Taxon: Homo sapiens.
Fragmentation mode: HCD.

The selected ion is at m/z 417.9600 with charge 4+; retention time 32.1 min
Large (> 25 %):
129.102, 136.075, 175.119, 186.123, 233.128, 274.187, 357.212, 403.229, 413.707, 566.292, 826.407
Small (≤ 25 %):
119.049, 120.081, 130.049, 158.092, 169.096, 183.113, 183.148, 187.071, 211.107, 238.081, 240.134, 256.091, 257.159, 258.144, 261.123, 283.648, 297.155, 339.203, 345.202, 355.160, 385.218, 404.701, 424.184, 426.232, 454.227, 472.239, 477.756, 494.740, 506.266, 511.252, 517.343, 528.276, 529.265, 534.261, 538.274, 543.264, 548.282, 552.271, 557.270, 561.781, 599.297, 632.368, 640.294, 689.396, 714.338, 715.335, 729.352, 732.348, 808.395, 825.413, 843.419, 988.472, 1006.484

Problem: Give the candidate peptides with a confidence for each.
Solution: KEVDGEGKPYYEVR
Confidence: 0.99

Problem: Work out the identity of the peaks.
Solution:
- 175.12: y1
- 274.19: y2
- 403.23: y3
- 566.29: y4
- 283.65: y4++
- 729.35: y5
- 826.41: y6
- 413.71: y6++
- 477.76: y7++
- 506.27: y8++
- 599.30: y10++
- 258.14: b2
- 357.21: b3
- 472.24: b4
- 529.27: b5
- 843.42: b8
- 552.27: b10++
- 158.09: y1-NH3
- 257.16: y2-NH3
- 385.22: y3-H2O
- 548.28: y4-H2O
- 808.40: y6-H2O
- 404.70: y6-H2O++
- 561.78: y9-H2O++
- 240.13: b2-H2O
- 339.20: b3-H2O
- 454.23: b4-H2O
- 511.25: b5-H2O
- 640.29: b6-H2O
- 825.41: b8-H2O
- 543.26: b10-H2O++
- 186.12: internal GK
- 187.07: internal GE
- 233.13: internal PY-CO
- 261.12: internal PY
- 424.18: internal PYY
- 136.08: immonium Y

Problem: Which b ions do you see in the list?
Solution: b2, b3, b4, b5, b8 and b10.

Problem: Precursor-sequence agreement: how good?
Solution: Referenced to the computed m/z of 417.9612, the error is -2.8 ppm.